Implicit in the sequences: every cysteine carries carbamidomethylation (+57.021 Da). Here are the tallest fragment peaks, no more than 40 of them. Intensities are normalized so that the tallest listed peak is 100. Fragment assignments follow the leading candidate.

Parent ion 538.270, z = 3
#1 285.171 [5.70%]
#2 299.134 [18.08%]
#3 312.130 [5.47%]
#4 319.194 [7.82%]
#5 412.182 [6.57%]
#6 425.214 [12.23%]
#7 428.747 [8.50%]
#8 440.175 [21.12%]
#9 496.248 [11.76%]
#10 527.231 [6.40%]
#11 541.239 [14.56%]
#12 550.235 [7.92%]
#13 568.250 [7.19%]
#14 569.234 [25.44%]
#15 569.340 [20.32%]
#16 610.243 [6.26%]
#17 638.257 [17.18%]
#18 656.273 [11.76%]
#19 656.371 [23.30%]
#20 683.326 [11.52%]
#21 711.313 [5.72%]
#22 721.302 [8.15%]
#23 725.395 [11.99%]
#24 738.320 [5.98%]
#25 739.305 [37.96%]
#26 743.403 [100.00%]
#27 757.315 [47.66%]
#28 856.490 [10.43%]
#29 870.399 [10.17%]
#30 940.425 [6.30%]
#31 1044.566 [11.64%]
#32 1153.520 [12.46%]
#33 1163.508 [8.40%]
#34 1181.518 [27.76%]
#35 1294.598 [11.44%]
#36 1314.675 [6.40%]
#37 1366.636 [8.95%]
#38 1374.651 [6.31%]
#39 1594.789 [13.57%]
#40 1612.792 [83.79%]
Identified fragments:
| m/z | ion |
|---|---|
| 569.234 | y5+ |
| 757.315 | y7+ +ST |
| 870.399 | y8+ +L |
| 1153.520 | y10+ +PW |
| 743.403 | b5+ |
| 856.490 | b6+ +L |
| 428.747 | b6++ |
| 1044.566 | b8+ +ST |
| 739.305 | y7-H2O+ |
| 725.395 | b5-H2O+ |
| 1612.792 | prec+ |
Top candidate: RFRPWLSTGFM[+15.9949]AQ (unlikely)

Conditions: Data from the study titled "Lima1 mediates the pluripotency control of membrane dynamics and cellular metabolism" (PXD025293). This one is from Mus musculus. Recorded for this sample: treatment: proximity-dependent biotinylation of Lima1 interactors; extract: anti-biotin antibody enrichment of biotinylated peptides. The proteins had been digested by trypsin. Instrument of acquisition: timsTOF Pro. The peak lists were processed by MaxQuant, which moves fragments of known charge to their 1+ m/z.